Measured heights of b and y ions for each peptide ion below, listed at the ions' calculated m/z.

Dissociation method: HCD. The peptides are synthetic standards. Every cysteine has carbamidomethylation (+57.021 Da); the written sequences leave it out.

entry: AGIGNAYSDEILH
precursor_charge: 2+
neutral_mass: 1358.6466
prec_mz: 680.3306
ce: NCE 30
| Product m/z | RelativeIntensity | ion |
| --- | --- | --- |
| 156.077 | 650 | y1+ |
| 242.150 | 150 | b3+ |
| 269.161 | 410 | y2+ |
| 299.171 | 100 | b4+ |
| 382.245 | 160 | y3+ |
| 413.214 | 130 | b5+ |
| 484.251 | 110 | b6+ |
| 511.287 | 120 | y4+ |
| 626.314 | 130 | y5+ |
| 713.346 | 650 | y6+ |
| 876.410 | 1000 | y7+ |
| 947.447 | 410 | y8+ |
| 1061.490 | 250 | y9+ |
| 1118.511 | 670 | y10+ |

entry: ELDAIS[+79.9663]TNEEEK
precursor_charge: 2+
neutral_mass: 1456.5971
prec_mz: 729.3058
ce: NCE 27
| Product m/z | RelativeIntensity | ion |
| --- | --- | --- |
| 147.113 | 140 | y1+ |
| 243.134 | 220 | b2+ |
| 276.155 | 100 | y2+ |
| 358.161 | 240 | b3+ |
| 405.198 | 110 | y3+ |
| 429.198 | 340 | b4+ |
| 515.210 | 80 | y8++ |
| 648.284 | 250 | y5+ |
| 749.331 | 190 | y6+ |
| 916.330 | 1000 | y7+ |
| 1029.414 | 140 | y8+ |
| 1100.451 | 220 | y9+ |
| 1215.478 | 420 | y10+ |

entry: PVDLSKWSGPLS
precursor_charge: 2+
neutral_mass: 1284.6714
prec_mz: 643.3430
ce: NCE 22
| Product m/z | RelativeIntensity | ion |
| --- | --- | --- |
| 197.128 | 375 | b2+ |
| 312.155 | 250 | b3+ |
| 425.239 | 250 | b4+ |
| 590.822 | 1000 | b11++ |
| 861.446 | 375 | y8+ |
| 1089.557 | 750 | y10+ |

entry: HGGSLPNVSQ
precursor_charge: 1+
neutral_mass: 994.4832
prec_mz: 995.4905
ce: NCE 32
| Product m/z | RelativeIntensity | ion |
| --- | --- | --- |
| 195.088 | 140 | b2+ |
| 252.109 | 130 | b3+ |
| 339.141 | 370 | b4+ |
| 452.225 | 1000 | b5+ |
| 544.273 | 740 | y5+ |
| 663.321 | 210 | b7+ |
| 762.389 | 500 | b8+ |
| 849.421 | 200 | b9+ |

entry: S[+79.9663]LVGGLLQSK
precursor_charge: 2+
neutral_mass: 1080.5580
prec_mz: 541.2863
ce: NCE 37
| Product m/z | RelativeIntensity | ion |
| --- | --- | --- |
| 147.113 | 130 | y1+ |
| 234.145 | 200 | y2+ |
| 281.090 | 100 | b2+ |
| 362.203 | 200 | y3+ |
| 380.158 | 120 | b3+ |
| 475.287 | 170 | y4+ |
| 588.372 | 50 | y5+ |
| 645.393 | 170 | y6+ |
| 702.414 | 1000 | y7+ |
| 720.369 | 10 | b7+ |
| 801.483 | 270 | y8+ |
| 914.567 | 10 | y9+ |

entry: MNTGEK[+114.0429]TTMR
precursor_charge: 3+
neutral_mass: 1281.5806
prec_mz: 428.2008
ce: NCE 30
| Product m/z | RelativeIntensity | ion |
| --- | --- | --- |
| 175.119 | 220 | y1+ |
| 246.091 | 220 | b2+ |
| 306.159 | 200 | y2+ |
| 347.138 | 50 | b3+ |
| 375.700 | 100 | y5++ |
| 407.207 | 500 | y3+ |
| 440.221 | 100 | y6++ |
| 468.732 | 100 | y7++ |
| 508.255 | 1000 | y4+ |
| 519.256 | 330 | y8++ |
| 533.202 | 50 | b5+ |
| 576.277 | 80 | y9++ |
| 750.393 | 200 | y5+ |
| 879.435 | 120 | y6+ |
| 936.457 | 310 | y7+ |
| 1037.504 | 30 | y8+ |

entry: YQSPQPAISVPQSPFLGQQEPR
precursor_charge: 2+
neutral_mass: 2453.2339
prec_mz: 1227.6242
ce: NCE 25
| Product m/z | RelativeIntensity | ion |
| --- | --- | --- |
| 272.172 | 71 | y2+ |
| 292.129 | 24 | b2+ |
| 379.161 | 24 | b3+ |
| 401.214 | 24 | y3+ |
| 529.273 | 12 | y4+ |
| 604.273 | 107 | b5+ |
| 714.353 | 71 | y6+ |
| 772.362 | 60 | b7+ |
| 827.437 | 24 | y7+ |
| 885.446 | 167 | b8+ |
| 925.992 | 131 | y17++ |
| 972.479 | 48 | b9+ |
| 1038.547 | 369 | y19++ |
| 1071.547 | 440 | b10+ |
| 1082.063 | 262 | y20++ |
| 1158.590 | 71 | y10+ |
| 1296.658 | 24 | b12+ |
| 1383.702 | 1000 | y12+ |
| 1482.770 | 95 | y13+ |
| 1569.802 | 238 | y14+ |
| 1682.886 | 48 | y15+ |
| 1740.896 | 12 | b16+ |
| 1850.976 | 119 | y17+ |

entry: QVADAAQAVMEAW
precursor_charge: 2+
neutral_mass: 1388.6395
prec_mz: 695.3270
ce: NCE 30
| Product m/z | RelativeIntensity | ion |
| --- | --- | --- |
| 205.097 | 1000 | y1+ |
| 228.134 | 70 | b2+ |
| 276.134 | 620 | y2+ |
| 299.171 | 70 | b3+ |
| 405.177 | 50 | y3+ |
| 414.198 | 70 | b4+ |
| 485.235 | 100 | b5+ |
| 536.217 | 80 | y4+ |
| 556.273 | 170 | b6+ |
| 684.331 | 150 | b7+ |
| 755.368 | 430 | b8+ |
| 854.437 | 350 | b9+ |
| 985.477 | 70 | b10+ |
| 1114.520 | 30 | b11+ |
| 1185.557 | 30 | b12+ |